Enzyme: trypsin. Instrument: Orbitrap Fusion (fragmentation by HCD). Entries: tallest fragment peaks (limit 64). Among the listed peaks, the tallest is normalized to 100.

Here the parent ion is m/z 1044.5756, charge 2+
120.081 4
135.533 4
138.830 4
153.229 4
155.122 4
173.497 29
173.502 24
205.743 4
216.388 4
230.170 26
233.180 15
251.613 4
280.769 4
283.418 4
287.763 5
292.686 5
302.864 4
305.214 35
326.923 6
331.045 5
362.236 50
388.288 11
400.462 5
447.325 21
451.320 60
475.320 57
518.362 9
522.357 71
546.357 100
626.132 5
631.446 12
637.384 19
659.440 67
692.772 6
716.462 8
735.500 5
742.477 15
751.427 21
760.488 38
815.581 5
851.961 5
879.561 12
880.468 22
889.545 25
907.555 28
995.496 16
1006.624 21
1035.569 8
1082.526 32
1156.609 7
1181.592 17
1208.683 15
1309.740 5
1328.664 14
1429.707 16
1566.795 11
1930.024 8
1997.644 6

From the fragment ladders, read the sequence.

The precursor is at m/z 1044.5756, its charge is 2+, and its neutral mass is 2087.137 Da.

The y series goes from the C-terminus, and its starting value is water plus a proton (19.018):
y1 451.320: +432.302 = K(+304.21)
y2 522.357: +71.037 = A
y3 637.384: +115.027 = D
y4 751.427: +114.043 = N
y5 880.468: +129.041 = E
y6 995.496: +115.028 = D
y7 1082.526: +87.030 = S
y8 1181.592: +99.066 = V
y9 1328.664: +147.072 = F
y10 1429.707: +101.043 = T
Between the last y ion and the whole peptide (MH+): 658.44 = unidentified residues

The b-ion series, read from the N-terminus, with a start of 1.007 (one proton):
b1 362.236: +361.229 = G with the terminal +304.21
b2 475.320: +113.084 = L/I
b3 546.357: +71.037 = A
b4 659.440: +113.083 = L/I
b5 760.488: +101.048 = T
b6 907.555: +147.067 = F
b7 1006.624: +99.069 = V
b9 1208.683: +202.059 = a gap, perhaps A + M, or D + S
b(n) 1566.795: +358.112 = unidentified residues
MH+ minus water minus the last b ion: 503.34 = a gap, perhaps A + K(+304.21)

Record: peptide (tmtpro)-GLAITFVSDENDAK(tmtpro), matched; mass 2087.140 Da, calculated. Caveat: nothing in these steps tells L from I.

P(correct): 99%
Marked peaks: 451.320 = y1, 522.357 = y2, 637.384 = y3, 751.427 = y4, 880.468 = y5, 995.496 = y6, 1082.526 = y7, 1181.592 = y8, 1328.664 = y9, 1429.707 = y10, 362.236 = b1, 475.320 = b2, 546.357 = b3, 659.440 = b4, 760.488 = b5, 907.555 = b6, 1006.624 = b7, 1208.683 = b9, 1566.795 = b12, 742.477 = b5-H2O, 889.545 = b6-H2O, 447.325 = a2, 518.362 = a3, 631.446 = a4, 879.561 = a6, 1035.569 = p-H2O++, 120.081 = immonium F, 305.214 = cleaved tag